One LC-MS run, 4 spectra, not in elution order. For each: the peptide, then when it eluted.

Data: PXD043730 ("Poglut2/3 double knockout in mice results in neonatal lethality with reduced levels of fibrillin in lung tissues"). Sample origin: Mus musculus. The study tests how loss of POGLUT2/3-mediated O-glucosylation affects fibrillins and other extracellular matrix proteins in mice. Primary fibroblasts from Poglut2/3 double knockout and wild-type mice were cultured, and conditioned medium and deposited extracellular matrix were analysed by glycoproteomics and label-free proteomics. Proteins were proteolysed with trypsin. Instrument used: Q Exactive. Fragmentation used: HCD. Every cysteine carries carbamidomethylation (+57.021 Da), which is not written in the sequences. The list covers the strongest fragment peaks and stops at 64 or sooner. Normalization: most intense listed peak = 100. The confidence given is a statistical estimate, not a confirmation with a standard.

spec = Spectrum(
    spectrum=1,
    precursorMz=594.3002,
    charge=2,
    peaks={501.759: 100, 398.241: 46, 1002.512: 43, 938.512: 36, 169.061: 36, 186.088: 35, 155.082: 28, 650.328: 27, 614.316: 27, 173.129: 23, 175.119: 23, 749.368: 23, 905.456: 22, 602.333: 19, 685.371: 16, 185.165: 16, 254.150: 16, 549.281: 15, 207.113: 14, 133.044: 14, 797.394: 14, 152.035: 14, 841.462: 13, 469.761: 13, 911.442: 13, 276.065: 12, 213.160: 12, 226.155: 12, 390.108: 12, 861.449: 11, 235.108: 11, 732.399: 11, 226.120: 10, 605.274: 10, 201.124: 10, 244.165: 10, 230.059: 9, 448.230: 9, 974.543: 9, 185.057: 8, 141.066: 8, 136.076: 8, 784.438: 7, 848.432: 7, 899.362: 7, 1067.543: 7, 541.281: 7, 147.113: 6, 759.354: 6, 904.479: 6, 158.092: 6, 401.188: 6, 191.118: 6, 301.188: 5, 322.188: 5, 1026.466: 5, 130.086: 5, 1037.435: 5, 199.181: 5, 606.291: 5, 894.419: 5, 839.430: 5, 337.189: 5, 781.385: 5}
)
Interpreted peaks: 147.113 = y1 +K | 244.165 = y2 +P | 301.188 = y3 +G | 398.241 = y4 +P | 602.333 = y6 +GF | 749.368 = y7 +M[Oxidation] | 848.432 = y8 +V | 905.456 = y9 +G | 1002.512 = y10 +P | 501.759 = y10++ | 186.088 = b2 +GQ | 130.086 = y1-NH3 | 226.155 = y2-H2O | 685.371 = y7-CH4SO | 784.438 = y8-CH4SO | 841.462 = y9-CH4SO | 938.512 = y10-CH4SO | 469.761 = y10-CH4SO++ | 169.061 = b2-NH3 | 158.092 = a2 | 254.150 = internal PGV | 401.188 = internal PGVM[Oxidation] | 605.274 = internal PGVM[Oxidation]GF
Likeliest peptide: GQPGVM[Oxidation]GFPGPK (prob. 99%)
Retention time: 30.5 min

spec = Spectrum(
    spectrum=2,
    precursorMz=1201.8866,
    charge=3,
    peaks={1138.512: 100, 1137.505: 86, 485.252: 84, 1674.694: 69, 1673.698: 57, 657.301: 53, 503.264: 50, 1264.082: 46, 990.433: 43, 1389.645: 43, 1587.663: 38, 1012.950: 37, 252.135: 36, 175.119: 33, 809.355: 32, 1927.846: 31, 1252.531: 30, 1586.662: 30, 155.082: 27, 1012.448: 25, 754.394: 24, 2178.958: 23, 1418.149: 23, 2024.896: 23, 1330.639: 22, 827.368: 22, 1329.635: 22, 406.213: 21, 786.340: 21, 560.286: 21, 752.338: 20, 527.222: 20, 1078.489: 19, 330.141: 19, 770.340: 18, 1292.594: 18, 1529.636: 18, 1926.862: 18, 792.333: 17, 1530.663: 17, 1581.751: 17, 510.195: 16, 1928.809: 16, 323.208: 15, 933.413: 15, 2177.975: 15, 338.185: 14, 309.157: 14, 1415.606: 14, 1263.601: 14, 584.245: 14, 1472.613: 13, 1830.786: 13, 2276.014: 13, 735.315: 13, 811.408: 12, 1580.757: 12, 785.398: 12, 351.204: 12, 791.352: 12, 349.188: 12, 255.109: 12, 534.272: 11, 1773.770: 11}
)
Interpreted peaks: 175.119 = y1 +R | 338.185 = y2 +Y | 485.252 = y3 +F | 657.301 = y5 +GD | 786.340 = y6 +E | 933.413 = y7 +F | 990.433 = y8 +G | 1137.505 = y9 +F | 1252.531 = y10 +D | 1415.606 = y11 +Y | 1472.613 = y12 +G | 1529.636 = y13 +G | 1586.662 = y14 +G | 1673.698 = y15 +S | 1012.448 = y19++ | 2177.975 = y21 +PG | 330.141 = b4 | 770.340 = b9 | 827.368 = b10 +G | 1078.489 = b13 +PPG | 1329.635 = b16 +PPG | 1580.757 = b19 +PPG | 255.109 = b3-H2O | 527.222 = b6-H2O | 584.245 = b7-H2O | 752.338 = b9-H2O | 809.355 = b10-H2O | 155.082 = internal GP | 252.135 = internal GPP | 309.157 = internal GPPG | 349.188 = internal PPGP | 351.204 = internal PPGV | 406.213 = internal PGPPG | 503.264 = internal PPGPPG | 1012.950 = y19++ isotope | 1138.512 = y9 isotope | 1330.639 = b16 isotope | 1581.751 = b19 isotope | 1587.663 = y14 isotope | 1674.694 = y15 isotope
Likeliest peptide: GSQGSQGPAGPPGPPGPPGPPGVSGGGYDFGFEGDFYR (prob. 99%)
Retention time: 56.9 min

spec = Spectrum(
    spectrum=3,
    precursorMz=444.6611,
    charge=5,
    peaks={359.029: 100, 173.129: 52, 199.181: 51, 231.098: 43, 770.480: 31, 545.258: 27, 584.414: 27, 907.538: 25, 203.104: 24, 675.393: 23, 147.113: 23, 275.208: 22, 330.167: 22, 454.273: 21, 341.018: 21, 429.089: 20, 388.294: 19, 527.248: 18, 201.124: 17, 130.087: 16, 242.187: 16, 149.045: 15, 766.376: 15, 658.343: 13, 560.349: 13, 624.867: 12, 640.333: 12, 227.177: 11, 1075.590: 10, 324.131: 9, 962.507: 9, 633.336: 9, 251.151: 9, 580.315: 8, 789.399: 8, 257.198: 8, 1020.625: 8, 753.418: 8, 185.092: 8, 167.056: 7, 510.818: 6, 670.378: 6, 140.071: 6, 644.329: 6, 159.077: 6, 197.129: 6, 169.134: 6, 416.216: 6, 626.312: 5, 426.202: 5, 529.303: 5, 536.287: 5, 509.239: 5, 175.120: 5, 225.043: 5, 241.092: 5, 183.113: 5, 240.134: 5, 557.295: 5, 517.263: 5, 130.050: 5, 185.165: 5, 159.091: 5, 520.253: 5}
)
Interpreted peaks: 147.113 = y1 +K | 275.208 = y2 +K | 388.294 = y3 +I | 584.414 = y5 +PV | 770.480 = y7 +GE | 907.538 = y8 +H | 454.273 = y8++ | 1020.625 = y9 +I | 510.818 = y9++ | 560.349 = y10++ +V | 624.867 = y11++ +E | 675.393 = y12++ +T | 227.177 = b2 +LI | 670.378 = b6 | 130.087 = y1-NH3 | 257.198 = y2-H2O | 169.134 = b3-H2O++ | 753.418 = b7-H2O | 199.181 = a2 | 324.131 = internal HGE | 330.167 = internal ETV
Likeliest peptide: LIKEGETVTEVIHGEPVIKK (prob. 99%)
Retention time: 31.5 min

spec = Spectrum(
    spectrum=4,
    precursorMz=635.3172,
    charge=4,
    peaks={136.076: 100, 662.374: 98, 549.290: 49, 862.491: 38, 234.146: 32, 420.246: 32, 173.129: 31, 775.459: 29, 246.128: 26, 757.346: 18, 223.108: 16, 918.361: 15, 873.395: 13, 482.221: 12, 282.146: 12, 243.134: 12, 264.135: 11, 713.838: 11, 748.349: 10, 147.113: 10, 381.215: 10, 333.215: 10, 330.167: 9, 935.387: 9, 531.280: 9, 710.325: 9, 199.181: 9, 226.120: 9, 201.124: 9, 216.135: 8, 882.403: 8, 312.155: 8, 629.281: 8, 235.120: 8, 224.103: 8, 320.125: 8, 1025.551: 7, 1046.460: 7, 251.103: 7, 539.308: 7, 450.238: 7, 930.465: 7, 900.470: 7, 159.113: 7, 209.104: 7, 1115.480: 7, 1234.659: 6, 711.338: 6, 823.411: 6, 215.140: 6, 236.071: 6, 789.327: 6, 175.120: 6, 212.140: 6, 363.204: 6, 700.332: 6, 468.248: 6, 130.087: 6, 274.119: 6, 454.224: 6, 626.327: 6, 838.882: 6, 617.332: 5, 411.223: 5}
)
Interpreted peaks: 147.113 = y1 +K | 234.146 = y2 +S | 333.215 = y3 +V | 420.246 = y4 +S | 549.290 = y5 +E | 662.374 = y6 +L | 775.459 = y7 +I | 862.491 = y8 +S | 1025.551 = y9 +Y | 482.221 = b4 | 789.327 = b6 +FC | 918.361 = b7 +E | 1046.460 = b8 +K | 713.838 = b12++ | 757.346 = b13++ +S | 838.882 = b14++ +Y | 882.403 = b15++ +S | 130.087 = y1-NH3 | 216.135 = y2-H2O | 531.280 = y5-H2O | 748.349 = b13-H2O++ | 873.395 = b15-H2O++ | 246.128 = a2 | 454.224 = a4 | 173.129 = internal SI-CO | 201.124 = internal SI | 209.104 = internal AH | 215.140 = internal LE-CO | 223.108 = internal SY-CO | 243.134 = internal LE | 251.103 = internal SY | 264.135 = internal PPS-H2O | 282.146 = internal PPS | 312.155 = internal LES-H2O | 330.167 = internal LES | 381.215 = internal PPSV | 468.248 = internal PPSVS | 136.076 = imm(Y)
Likeliest peptide: CIAHFCEKPPSVSYSILESVSK (prob. 99%)
Probably co-isolated: SPHPYQLPQALAPHVDFVGGLHR [z=4] - 175.120 = y1 | 539.308 = y5 | 710.325 = b6 | 823.411 = b7 | 900.470 = y8
Retention time: 44.9 min